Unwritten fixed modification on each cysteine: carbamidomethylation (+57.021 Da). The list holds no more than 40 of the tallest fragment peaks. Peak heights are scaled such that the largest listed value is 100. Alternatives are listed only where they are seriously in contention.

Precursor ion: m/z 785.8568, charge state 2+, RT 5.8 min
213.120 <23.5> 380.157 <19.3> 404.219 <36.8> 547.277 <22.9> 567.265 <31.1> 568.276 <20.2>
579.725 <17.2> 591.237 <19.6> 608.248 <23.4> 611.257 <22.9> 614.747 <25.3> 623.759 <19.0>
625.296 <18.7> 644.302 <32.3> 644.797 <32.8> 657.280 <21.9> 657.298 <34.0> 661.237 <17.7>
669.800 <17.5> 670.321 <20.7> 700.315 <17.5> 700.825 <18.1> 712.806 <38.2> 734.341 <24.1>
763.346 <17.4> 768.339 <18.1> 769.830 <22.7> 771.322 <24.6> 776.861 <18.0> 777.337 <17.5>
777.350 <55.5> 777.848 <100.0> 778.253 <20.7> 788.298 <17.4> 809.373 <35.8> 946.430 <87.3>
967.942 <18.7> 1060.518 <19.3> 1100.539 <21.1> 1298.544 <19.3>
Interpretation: GPENNLHNQYEQK
Match probability: 0.90
Runners-up: -
Modifications: none | Precursor mass error: -11.5 ppm | Share of listed intensity explained: 42% | Neutral mass: 1569.699 Da | Order not fixed by the main ion series: G1-E3, N4-L6, N8-Q12
Assigned peaks:
380.157  b4-H2O
625.296  b6
644.302  y10++
644.797  y10++ isotope
700.315  y11-NH3++
712.806  b12++
776.861  precursor-H2O++
777.350  precursor-NH3++
777.848  precursor-NH3++ isotope
809.373  y6
946.430  y7

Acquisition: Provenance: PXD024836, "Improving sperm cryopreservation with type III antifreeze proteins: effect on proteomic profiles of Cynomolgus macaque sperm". Washed sperm were sonicated in lysis buffer, and protein was quantified by BCA and digested with trypsin. Peptides were separated on a 25 cm C18 column with a nanoElute UHPLC and analysed label-free on a timsTOF Pro in PASEF mode. Sample details: organism: Macaca fascicularis; material: sperm. Protein cleavage by trypsin. Tandem mass spectra were obtained on timsTOF Pro.